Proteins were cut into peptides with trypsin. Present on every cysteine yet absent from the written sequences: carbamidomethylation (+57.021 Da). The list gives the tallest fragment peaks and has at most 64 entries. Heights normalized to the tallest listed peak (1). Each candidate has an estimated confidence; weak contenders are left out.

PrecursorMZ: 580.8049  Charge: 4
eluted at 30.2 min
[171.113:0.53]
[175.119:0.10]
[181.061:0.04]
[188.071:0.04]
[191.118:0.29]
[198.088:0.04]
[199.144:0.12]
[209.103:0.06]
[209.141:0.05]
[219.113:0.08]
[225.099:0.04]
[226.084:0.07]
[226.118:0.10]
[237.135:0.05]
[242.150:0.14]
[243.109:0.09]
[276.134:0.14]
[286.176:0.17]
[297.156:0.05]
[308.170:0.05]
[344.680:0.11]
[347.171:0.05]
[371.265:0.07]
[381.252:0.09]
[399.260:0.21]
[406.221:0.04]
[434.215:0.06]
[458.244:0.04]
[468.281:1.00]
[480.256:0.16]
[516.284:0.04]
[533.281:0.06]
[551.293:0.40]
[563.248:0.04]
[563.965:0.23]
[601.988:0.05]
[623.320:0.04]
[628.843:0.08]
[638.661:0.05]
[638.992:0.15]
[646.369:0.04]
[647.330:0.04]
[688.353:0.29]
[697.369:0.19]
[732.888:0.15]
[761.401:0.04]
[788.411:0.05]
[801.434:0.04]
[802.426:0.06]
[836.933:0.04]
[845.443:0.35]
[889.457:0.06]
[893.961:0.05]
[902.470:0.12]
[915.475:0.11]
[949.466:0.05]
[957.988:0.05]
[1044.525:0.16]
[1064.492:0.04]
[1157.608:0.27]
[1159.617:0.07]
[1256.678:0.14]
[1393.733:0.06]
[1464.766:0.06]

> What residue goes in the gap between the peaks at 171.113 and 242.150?
Between the peaks lies a gap of 71.037, matching alanine (A), for which the residue mass is 71.037.

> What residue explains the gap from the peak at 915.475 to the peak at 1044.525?
A difference of 129.050 is observed; it matches glutamate (E), residue mass 129.043.

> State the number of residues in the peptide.
Its length is 21 residues.

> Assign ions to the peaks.
171.113 = b2+ | 551.293 = y5+ | 845.443 = y15++ | 191.118 = internal AF-CO | 688.353 = y6+ | 1157.608 = y10+ | 563.965 = y15+++ | 697.369 = y12++ | 480.256 = y4+ | 1044.525 = y9+ | 732.888 = y13++ | 242.150 = b3+ | 1256.678 = y11+ | 276.134 = internal FQ | 902.470 = y16++ | 344.680 = y6++ | 915.475 = y8+ | 175.119 = y1+ | 226.118 = internal PQ | 243.109 = internal QN | 219.113 = internal AF | 628.843 = y11++ | 1393.733 = y12+ | 434.215 = internal PQAH | 1464.766 = y13+ | 533.281 = internal PQAHV | 209.103 = internal AH | 347.171 = internal AFQ | 237.135 = internal HV | 297.156 = internal PQA | 788.411 = y14-NH3++ | 957.988 = y17-NH3++ | 893.961 = y16-NH3++ | 209.141 = internal HV-CO | 308.170 = internal AHV | 646.369 = internal PQAHVL | 836.933 = y15-NH3++ | 458.244 = y8++ | 801.434 = y7+

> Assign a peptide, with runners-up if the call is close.
AVAFQNPQAHVLENLHAAAYR, probability 0.99

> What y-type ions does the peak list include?
y1, y4, y5, y6, y7, y8, y9, y10, y11, y12, y13, y15 and y16.

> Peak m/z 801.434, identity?
At m/z 801.434: y7+, corresponding to the last 7 residues (LHAAAYR), charge 1+.

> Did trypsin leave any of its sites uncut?
No site was missed.

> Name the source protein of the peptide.
Cytochrome b-c1 complex subunit 2, mitochondrial (LOC101672152, A0A8U0UU21, Mustela putorius), residues 163 to 183; it is shared, with other genes numbering 1.